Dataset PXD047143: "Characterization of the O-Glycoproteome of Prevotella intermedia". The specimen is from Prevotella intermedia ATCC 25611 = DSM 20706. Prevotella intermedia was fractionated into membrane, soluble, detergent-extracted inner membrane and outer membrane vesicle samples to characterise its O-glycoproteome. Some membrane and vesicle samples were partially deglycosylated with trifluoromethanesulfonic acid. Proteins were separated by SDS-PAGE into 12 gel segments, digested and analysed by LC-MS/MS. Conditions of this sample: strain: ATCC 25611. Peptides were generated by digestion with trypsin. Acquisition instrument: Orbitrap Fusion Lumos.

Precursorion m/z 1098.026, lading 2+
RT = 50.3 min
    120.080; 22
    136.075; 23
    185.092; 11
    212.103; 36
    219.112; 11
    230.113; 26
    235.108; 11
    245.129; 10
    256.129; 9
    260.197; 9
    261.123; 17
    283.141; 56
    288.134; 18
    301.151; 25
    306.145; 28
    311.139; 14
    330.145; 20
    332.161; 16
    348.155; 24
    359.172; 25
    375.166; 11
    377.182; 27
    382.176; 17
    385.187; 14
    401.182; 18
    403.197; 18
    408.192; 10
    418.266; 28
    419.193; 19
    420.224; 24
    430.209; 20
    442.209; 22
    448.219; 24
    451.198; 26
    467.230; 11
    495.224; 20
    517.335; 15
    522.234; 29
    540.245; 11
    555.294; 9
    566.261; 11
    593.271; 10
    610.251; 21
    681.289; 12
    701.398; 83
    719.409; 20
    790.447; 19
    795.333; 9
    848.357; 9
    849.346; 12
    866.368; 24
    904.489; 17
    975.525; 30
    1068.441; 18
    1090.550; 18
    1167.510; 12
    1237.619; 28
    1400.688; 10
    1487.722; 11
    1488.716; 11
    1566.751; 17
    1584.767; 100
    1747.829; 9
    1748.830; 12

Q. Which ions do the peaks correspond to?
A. 260.20 y2, 418.27 y4, 517.34 y5, 719.41 y6, 790.45 y7, 904.49 y8, 975.53 y9, 1090.55 y10, 1237.62 y11, 1400.69 y12, 1487.72 y13, 1584.77 y14, 1747.83 y15, 230.11 b3, 301.15 b4, 448.22 b5, 701.40 y6-H2O, 1566.75 y14-H2O, 212.10 b3-H2O, 283.14 b4-H2O, 430.21 b5-H2O, 593.27 b6-H2O, 420.22 a5, 185.09 PS internal, 219.11 AF internal, 261.12 YP internal, 288.13 SAF-H2O internal, 306.15 SAF internal, 311.14 FY internal, 330.15 YPS-H2O internal, 348.16 YPS internal, 377.18 ASAF internal, 382.18 AFY internal, 408.19 FYP internal, 495.22 FYPS internal, 610.25 PSYFD internal, 681.29 PSYFDA internal, 120.08 F immonium, 136.08 Y immonium, 1488.72 y13 M+1, 1748.83 y15 M+1

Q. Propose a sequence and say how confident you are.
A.
  AASAFYPSYFDANAW[Oxidation]VSAIK, probability 90%

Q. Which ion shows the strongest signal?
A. You are looking at y14 at m/z 1584.767, which corresponds to the last 14 residues (PSYFDANAWVSAIK), charge 1+.

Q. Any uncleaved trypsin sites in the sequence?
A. Zero.